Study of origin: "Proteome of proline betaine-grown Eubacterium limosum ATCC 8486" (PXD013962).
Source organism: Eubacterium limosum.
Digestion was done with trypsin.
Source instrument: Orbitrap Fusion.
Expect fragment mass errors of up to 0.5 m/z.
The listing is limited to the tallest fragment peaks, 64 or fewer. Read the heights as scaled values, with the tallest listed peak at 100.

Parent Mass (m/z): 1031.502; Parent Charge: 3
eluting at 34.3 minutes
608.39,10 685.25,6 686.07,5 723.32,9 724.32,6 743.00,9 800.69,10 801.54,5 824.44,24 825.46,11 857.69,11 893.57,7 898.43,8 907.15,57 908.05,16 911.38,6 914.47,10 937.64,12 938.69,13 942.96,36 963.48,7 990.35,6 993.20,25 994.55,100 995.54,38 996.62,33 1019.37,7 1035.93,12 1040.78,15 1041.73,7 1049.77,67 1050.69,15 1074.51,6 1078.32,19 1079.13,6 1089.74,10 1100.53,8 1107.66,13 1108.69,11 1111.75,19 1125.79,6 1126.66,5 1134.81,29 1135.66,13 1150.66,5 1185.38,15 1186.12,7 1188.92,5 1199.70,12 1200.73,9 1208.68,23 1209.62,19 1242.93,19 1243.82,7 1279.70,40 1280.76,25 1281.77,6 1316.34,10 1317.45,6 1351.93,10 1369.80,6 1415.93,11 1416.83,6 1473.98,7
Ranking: {"YDKEQHLWVAVDDN(+0.98)VATIGITDFAQDK": "50%", "YDKEQHLWVAVDDNVATIGITDFAQDK selected as M+1": "35%", "something unlisted": "15%"}
Species: Eubacterium limosum
Neutral mass: 3091.484 Da
Peak identities for the leading candidate: 608.39 y5, 723.32 y6, 724.32 y6 13C, 743.00 b12^2+, 800.69 b13^2+, 824.44 y7, 825.46 y7 13C, 898.43 b15-H2O^2+, 907.15 b15^2+, 914.47 b7, 937.64 y8, 942.96 b16^2+, 994.55 y9, 995.54 y9 13C, 1049.77 b18^2+, 1100.53 b8, 1107.66 y10, 1108.69 y10 13C, 1199.70 b9, 1200.73 b9 13C, 1208.68 y11, 1209.62 y11 13C, 1279.70 y12, 1280.76 y12 13C, 1369.80 b11, 1473.98 b26^2+